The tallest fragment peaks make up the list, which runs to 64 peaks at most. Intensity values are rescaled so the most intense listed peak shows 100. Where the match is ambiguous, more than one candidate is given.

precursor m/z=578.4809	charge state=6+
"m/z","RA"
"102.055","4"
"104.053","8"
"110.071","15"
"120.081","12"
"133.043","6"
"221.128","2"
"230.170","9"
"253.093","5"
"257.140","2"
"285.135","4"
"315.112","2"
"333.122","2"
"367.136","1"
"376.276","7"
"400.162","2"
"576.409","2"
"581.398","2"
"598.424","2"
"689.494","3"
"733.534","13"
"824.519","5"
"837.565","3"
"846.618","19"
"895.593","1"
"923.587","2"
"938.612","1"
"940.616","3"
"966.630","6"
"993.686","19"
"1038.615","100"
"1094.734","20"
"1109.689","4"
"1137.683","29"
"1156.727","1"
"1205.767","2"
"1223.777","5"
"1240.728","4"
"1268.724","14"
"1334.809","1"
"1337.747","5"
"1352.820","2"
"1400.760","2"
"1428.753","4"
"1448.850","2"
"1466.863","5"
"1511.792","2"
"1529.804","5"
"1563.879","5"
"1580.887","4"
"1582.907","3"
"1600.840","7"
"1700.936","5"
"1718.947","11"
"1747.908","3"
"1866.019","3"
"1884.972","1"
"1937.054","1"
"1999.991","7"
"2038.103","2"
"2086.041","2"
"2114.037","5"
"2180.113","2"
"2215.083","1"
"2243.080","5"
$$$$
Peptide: (tmt)-LVRPEVDVMC(cam)TAFHDNEETFLK(tmt)K(tmt)
Match confidence: 99%
Next best: n/a
PTMs: a TMT 6/10/11-plex tag on the N-terminus, carbamidomethylation on C10, a TMT 6/10/11-plex tag on K22 and a TMT 6/10/11-plex tag on K23; Theoretical neutral mass: 3464.8405 Da; Mass error: +0.4 ppm; Intensity explained: 92%; Cleavages seen: 19 of 22; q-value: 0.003; From protein: Albumin (ALB, P02768); Position in protein: 139-161; Species: Homo sapiens; Residues the ladder does not order: L1-R3, P4-E5
Annotation: y(1) = 376.276 | y(2) = 733.534 | y(3) = 846.618 | y(4) = 993.686 | y(5) = 1094.734 | y(6) = 1223.777 | y(7) = 1352.820 | y(8) = 1466.863 | y(10) = 1718.947 | y(11) = 1866.019 | y(12) = 1937.054 | y(13) = 2038.103 | b(3) = 598.424 | b(5) = 824.519 | b(6) = 923.587 | b(7) = 1038.615 | b(8) = 1137.683 | b(9) = 1268.724 | b(10) = 1428.753 | b(11) = 1529.804 | b(12) = 1600.840 | b(13) = 1747.908 | b(14) = 1884.972 | b(15) = 1999.991 | b(16) = 2114.037 | b(17) = 2243.080 | y(6)-H2O = 1205.767 | y(7)-H2O = 1334.809 | y(8)-H2O = 1448.850 | y(9)-H2O = 1563.879 | y(10)-H2O = 1700.936 | y(14)-H2O = 2180.113 | b(3)-NH3 = 581.398 | b(11)-H2O = 1511.792 | a(6) = 895.593 | a(8) = 1109.689 | a(9) = 1240.728 | a(10) = 1400.760 | a(16) = 2086.041 | a(17) = 2215.083 | int HD = 253.093 | int FH-CO = 257.140 | int FH = 285.135 | int C(cam)TA-H2O = 315.112 | int C(cam)TA = 333.122 | int HDN = 367.136 | int FHD = 400.162 | imm(E) = 102.055 | imm(M) = 104.053 | imm(H) = 110.071 | imm(F) = 120.081 | imm(C(cam)) = 133.043 | cleaved tag = 230.170

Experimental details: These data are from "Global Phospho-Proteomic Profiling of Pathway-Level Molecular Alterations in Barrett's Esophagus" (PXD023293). Origin (species): Homo sapiens. Sample details: material: esophageal biopsy; multiplexed: Barrett's esophagus, paired adjacent normal and non-Barrett's control biopsies. Digestion protease: trypsin. Run on Q Exactive HF-X. The peak lists were processed by MaxQuant, which moves fragments of known charge to their 1+ m/z.